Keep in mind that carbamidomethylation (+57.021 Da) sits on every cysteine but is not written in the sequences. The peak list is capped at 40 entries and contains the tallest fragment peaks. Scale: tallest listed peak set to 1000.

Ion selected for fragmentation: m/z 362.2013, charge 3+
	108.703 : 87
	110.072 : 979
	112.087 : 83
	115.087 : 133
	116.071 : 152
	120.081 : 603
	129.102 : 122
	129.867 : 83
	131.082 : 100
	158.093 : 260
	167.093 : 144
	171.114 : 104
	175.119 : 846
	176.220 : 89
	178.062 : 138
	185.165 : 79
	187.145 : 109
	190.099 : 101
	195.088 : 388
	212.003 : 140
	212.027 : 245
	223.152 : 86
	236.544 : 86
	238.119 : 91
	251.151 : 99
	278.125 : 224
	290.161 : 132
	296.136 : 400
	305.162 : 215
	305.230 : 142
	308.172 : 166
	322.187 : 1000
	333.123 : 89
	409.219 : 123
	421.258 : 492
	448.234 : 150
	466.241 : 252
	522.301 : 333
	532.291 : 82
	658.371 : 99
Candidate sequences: {"TGHLGPTVFR": "99%"}
Mods: none; Elemental formula: C49H77N15O13; Error: -0.4 ppm; Matched intensity: 76%; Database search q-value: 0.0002; Source protein: Glycosyl hydrolase (H16_B2250, Q0JYZ2)
What each peak is: 110.07: imm H; 112.09: imm R-NH3; 120.08: imm F; 131.08: a2; 158.09: y1-NH3; 167.09: int(GH-CO); 171.11: int(LG); 175.12: y1; 195.09: int(GH); 251.15: int(HL); 278.13: b3-H2O; 296.14: b3; 305.16: y2-NH3; 308.17: int(GHL); 322.19: y2; 409.22: b4; 421.26: y3; 448.23: b5-H2O; 466.24: b5; 522.30: y4; 658.37: y6-H2O

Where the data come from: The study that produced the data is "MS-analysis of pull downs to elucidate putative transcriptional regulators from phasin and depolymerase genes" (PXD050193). Sample source (organism): Cupriavidus necator H16. Recorded for this sample: strain: Re2058/pCB113 (derived from H16); material: promoter pull-down eluate from crude protein extract; medium: mineral salts medium with canola oil and urea; treatment: promoter DNA pull-down. The proteins were cleaved with trypsin. Note that the instrument was Q Exactive HF. Where isotope peaks gave a fragment's charge, it was converted to its singly charged m/z.